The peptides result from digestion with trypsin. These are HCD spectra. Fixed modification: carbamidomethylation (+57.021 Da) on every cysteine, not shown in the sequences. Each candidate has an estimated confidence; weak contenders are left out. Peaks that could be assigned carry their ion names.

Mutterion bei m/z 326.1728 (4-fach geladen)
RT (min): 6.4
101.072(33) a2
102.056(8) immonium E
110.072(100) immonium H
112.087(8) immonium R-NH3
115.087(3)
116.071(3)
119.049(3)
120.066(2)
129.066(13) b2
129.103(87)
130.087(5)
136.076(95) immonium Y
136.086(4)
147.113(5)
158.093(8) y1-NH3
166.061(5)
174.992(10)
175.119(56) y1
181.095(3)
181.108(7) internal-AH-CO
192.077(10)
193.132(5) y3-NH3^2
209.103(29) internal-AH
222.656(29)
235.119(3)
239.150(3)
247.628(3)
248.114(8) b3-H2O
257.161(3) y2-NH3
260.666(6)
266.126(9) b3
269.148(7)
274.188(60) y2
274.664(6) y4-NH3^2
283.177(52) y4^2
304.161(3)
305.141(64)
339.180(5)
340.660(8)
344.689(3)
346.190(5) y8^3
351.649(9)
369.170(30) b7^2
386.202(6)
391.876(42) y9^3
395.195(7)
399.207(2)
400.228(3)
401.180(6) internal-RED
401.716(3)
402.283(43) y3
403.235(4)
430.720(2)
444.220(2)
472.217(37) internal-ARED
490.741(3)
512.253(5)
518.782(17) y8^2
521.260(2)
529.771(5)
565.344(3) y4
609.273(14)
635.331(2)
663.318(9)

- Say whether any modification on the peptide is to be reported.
  Modifications to report: none.

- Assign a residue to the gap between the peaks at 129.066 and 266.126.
  The match is histidine (H): gap 137.060, residue mass 137.059.

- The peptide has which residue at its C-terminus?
  Arginine, symbol R.

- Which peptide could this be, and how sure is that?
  {"GAHAREDYKVR": "high"}

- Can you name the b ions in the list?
  b2, b3 and b7.